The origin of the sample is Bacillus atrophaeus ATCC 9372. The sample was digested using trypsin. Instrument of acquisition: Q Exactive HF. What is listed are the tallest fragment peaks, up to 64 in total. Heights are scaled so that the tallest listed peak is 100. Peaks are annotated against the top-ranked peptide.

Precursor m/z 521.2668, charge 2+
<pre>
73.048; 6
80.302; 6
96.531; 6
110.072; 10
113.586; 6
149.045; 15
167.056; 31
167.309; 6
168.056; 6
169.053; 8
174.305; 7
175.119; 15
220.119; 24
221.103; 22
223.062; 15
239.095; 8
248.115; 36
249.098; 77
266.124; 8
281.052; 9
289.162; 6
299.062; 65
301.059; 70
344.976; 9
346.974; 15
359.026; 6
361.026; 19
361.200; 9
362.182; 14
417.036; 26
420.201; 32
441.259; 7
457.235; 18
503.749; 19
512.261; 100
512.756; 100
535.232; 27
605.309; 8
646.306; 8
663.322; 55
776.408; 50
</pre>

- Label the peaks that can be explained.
  - y1 +R, 175.119
- y2 +N, 289.162
- y3 +M, 420.201
- y4 +D, 535.232
- y5 +K, 663.322
- y6 +L, 776.408
- y7^2 +H, 457.235
- b2 +QH, 266.124
- b2-H2O, 248.115
- b2-NH3, 249.098
- b3-H2O, 361.200
- b3-NH3, 362.182
- b5-NH3, 605.309
- prec-H2O^2, 512.261
- prec-NH3^2, 512.756
- H immonium, 110.072

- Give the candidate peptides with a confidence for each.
  QHLKDMNR
Posterior probability: 99%
Alternative assignments: none in contention